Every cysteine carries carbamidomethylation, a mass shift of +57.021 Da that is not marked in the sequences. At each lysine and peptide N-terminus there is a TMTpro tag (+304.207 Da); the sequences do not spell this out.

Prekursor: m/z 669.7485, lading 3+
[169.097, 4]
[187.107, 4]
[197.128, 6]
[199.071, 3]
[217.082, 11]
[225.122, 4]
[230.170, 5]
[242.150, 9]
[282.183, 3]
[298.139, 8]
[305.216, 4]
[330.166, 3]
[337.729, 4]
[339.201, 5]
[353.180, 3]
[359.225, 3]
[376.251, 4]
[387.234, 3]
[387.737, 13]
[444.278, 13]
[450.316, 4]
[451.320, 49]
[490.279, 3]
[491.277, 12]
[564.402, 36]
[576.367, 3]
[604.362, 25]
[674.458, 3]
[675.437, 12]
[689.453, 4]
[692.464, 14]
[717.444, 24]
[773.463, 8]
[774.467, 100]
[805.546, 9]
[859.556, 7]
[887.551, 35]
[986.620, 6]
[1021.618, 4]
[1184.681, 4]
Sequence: ADLLGIVSELQLK
Confidence: 99%
Mods: only the fixed ones
Calculated monoisotopic mass: 2006.2273 Da
Mass error: -1.8 ppm
Cleavages seen: 11 of 12
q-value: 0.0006
From protein: Optineurin (OPTN, Q96CV9)
Residues: 155-167
Taxon: Homo sapiens
Neutral mass: 2006.224 Da
Order not fixed by the main ion series: S8-E9
Peak labels:
m/z 451.320: y1
m/z 564.402: y2
m/z 692.464: y3
m/z 805.546: y4
m/z 1021.618: y6
m/z 376.251: b1
m/z 491.277: b2
m/z 604.362: b3
m/z 717.444: b4
m/z 774.467: b5
m/z 887.551: b6
m/z 986.620: b7
m/z 675.437: y3-NH3
m/z 1184.681: b9-H2O
m/z 576.367: a3
m/z 689.453: a4
m/z 859.556: a6
m/z 169.097: internal VS-H2O
m/z 187.107: internal VS
m/z 199.071: internal SE-H2O
m/z 217.082: internal SE
m/z 242.150: internal LQ
m/z 330.166: internal SEL
m/z 305.216: whole tag

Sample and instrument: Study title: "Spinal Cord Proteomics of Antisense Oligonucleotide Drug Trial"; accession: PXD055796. The analysed material came from Homo sapiens. Enzyme used for proteolysis: trypsin. The instrument was Orbitrap Astral, and the fragmentation method was HCD.